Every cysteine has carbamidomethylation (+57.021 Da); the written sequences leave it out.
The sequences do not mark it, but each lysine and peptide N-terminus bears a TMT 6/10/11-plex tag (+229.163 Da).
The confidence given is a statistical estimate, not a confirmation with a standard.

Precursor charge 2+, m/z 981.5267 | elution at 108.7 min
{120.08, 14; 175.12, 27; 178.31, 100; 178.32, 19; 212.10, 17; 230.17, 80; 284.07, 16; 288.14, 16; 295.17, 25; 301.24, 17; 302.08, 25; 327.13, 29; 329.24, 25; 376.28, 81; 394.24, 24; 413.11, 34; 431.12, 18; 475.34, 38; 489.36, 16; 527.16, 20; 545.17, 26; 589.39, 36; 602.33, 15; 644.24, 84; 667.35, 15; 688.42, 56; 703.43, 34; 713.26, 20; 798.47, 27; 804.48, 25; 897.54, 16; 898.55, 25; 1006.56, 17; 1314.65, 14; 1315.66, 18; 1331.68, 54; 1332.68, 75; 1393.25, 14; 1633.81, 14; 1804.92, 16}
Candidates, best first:
- VGSELMESEIQELLR (weak, 60%)
Fragment matches: 175.12 = y1, 1633.81 = y14, 329.24 = b1, 602.33 = b4, 301.24 = a1, 230.17 = intact tag

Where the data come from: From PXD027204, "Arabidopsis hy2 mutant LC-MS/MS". The sample was taken from Arabidopsis thaliana. The sample: strain: Col-4; material: seedlings; genotype: wild type; medium: half-strength Murashige and Skoog, 1% sucrose, agar; fraction: 5. Proteins were digested with trypsin. The fragmentation method was HCD, and the measurements were made on Orbitrap Fusion Lumos.